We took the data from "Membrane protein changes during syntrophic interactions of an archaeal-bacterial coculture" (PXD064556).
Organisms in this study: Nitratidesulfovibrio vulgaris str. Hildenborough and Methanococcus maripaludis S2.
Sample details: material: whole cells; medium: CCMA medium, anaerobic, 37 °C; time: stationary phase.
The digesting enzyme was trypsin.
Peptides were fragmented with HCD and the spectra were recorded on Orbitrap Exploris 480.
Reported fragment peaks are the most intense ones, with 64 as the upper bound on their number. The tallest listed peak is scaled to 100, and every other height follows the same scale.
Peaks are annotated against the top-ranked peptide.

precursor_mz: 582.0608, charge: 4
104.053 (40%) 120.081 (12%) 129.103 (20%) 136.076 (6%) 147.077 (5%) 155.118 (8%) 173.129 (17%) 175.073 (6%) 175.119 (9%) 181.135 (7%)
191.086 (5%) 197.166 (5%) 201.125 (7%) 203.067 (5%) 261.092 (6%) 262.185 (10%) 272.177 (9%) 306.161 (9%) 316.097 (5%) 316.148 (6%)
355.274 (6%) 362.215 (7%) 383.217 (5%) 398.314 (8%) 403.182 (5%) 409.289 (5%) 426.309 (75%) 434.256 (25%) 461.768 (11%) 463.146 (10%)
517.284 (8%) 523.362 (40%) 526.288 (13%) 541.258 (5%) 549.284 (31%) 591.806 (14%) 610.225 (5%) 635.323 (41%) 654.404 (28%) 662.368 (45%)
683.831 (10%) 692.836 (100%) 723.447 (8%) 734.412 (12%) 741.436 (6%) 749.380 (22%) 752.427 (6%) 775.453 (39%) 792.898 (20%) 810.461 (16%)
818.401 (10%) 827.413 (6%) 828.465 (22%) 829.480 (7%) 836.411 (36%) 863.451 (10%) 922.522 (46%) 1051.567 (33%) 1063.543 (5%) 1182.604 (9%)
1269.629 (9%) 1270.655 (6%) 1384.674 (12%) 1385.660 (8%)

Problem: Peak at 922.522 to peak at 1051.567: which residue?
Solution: The interval measures 129.045 and matches glutamate (E), residue mass 129.043.

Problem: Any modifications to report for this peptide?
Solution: None.

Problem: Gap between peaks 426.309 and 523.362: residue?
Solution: With a residue mass of 97.053, proline (P) matches the gap of 97.053.

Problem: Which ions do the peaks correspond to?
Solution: 692.836 -> y(11)^2 | 426.309 -> b(4) | 922.522 -> y(7) | 662.368 -> y(5) | 635.323 -> y(10)^2 | 104.053 -> imm M | 523.362 -> b(5) | 775.453 -> y(6) | 836.411 -> y(14)^2 | 1051.567 -> y(8) | 549.284 -> y(4) | 654.404 -> b(6) | 434.256 -> y(3) | 749.380 -> y(12)^2 | 828.465 -> b(8) | 792.898 -> y(13)^2 | 173.129 -> internal-SI-28 | 810.461 -> b(8)-18 | 591.806 -> y(9)^2 | 526.288 -> y(8)^2 | 120.081 -> imm F | 1384.674 -> y(11) | 461.768 -> y(7)^2 | 683.831 -> y(11)-18^2 | 262.185 -> b(5)^2 | 306.161 -> y(2) | 1269.629 -> y(10) | 175.119 -> y(1) | 1182.604 -> y(9) | 517.284 -> y(8)-18^2 | 398.314 -> a(4) | 362.215 -> b(7)-18^2 | 201.125 -> internal-SI | 175.073 -> internal-SS | 741.436 -> b(7) | 261.092 -> internal-ME | 827.413 -> y(14)-18^2 | 355.274 -> b(3) | 203.067 -> internal-DS | 147.077 -> internal-SS-28 | 403.182 -> internal-SSID

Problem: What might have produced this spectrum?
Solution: KILAPMSSIDSMEFLLDKMR
Assignment confidence: 0.99

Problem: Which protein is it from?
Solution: Transcription termination factor Rho (rho, Q72BR3, Nitratidesulfovibrio vulgaris), residues 383 to 402.

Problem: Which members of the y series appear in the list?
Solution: y1, y2, y3, y4, y5, y6, y7, y8, y9, y10, y11, y12, y13 and y14.

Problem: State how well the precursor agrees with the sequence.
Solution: Calculation gives m/z 582.0558, hence an error of +8.5 ppm.

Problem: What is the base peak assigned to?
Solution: m/z 692.836 is identified as y(11)^2, representing the last 11 residues (DSMEFLLDKMR), charge 2+.